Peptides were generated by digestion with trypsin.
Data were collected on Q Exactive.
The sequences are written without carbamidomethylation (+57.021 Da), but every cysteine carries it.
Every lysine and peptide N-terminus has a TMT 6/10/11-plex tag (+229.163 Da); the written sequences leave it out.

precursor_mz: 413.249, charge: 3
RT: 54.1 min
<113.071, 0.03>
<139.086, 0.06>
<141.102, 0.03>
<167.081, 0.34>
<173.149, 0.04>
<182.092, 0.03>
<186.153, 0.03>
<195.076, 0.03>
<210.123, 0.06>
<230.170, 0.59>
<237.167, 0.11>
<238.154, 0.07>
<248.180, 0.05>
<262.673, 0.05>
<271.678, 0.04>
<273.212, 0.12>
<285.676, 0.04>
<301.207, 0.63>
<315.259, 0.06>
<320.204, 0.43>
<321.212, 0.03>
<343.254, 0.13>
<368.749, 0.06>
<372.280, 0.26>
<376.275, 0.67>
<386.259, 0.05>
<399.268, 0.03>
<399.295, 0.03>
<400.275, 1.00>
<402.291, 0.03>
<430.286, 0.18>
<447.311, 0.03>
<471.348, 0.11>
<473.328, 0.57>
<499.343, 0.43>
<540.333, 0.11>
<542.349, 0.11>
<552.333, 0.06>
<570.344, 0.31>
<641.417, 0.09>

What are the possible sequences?
AVVVS[Phospho]PK (0.99)

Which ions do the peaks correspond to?
ion	m/z
tag ion	230.170
y2 2+	237.167
y3-H3PO4 2+	271.678
a1	273.212
b1	301.207
y4-H3PO4 2+	321.212
a2	372.280
y1	376.275
b2	400.275
a3	471.348
y2	473.328
b3	499.343
y3-H3PO4	542.349
y4-H3PO4	641.417

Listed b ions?
b1, b2 and b3.

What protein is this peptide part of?
Cyclin-K (CCNK, O75909), residues 336 to 342; it is shared, with other genes numbering 1.

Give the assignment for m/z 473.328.
What appears at m/z 473.328 is y2, namely the last 2 residues (PK), charge 1+.